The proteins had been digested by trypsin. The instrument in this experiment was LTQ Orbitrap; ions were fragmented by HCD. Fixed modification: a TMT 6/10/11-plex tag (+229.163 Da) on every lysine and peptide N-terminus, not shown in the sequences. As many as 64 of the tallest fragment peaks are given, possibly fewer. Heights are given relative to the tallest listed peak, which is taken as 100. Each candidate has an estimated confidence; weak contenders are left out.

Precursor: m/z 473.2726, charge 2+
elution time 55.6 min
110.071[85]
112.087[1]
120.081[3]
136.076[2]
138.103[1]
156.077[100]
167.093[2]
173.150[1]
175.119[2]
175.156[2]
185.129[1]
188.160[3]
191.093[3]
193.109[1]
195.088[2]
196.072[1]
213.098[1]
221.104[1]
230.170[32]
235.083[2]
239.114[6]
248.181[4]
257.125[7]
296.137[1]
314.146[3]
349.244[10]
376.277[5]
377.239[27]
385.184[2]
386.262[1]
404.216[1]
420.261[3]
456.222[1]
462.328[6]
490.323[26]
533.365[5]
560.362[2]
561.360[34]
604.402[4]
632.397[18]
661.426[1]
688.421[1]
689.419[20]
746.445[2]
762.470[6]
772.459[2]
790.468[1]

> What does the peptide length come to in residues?
7 amino acid residues.

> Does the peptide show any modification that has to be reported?
None.

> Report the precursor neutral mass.
Neutral mass: 944.531 Da; formula: (m/z − 1.00728) × 2.

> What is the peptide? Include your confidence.
FLAAGTH
Reliability: firm

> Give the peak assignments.
110.071 (H immonium), 120.081 (F immonium), 156.077 (y1), 185.129 (LA internal), 230.170 (intact tag), 239.114 (y2-H2O), 257.125 (y2), 296.137 (y3-H2O), 314.146 (y3), 349.244 (a1), 377.239 (b1), 385.184 (y4), 456.222 (y5), 462.328 (a2), 490.323 (b2), 533.365 (a3), 561.360 (b3), 604.402 (a4), 632.397 (b4), 661.426 (a5), 689.419 (b5), 762.470 (a6), 772.459 (b6-H2O), 790.468 (b6)

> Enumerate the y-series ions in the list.
y1, y2, y3, y4 and y5.

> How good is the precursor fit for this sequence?
The theoretical value, m/z 473.2714, yields a relative error of +2.5 ppm.

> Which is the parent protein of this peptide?
Small ribosomal subunit protein uS2B (RPSA2, A0A8I5KQE6), residues 18 to 24; number of other genes with the same peptide: 1.

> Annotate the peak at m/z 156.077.
The peak at m/z 156.077 is y1: the last residue (H), charge 1+.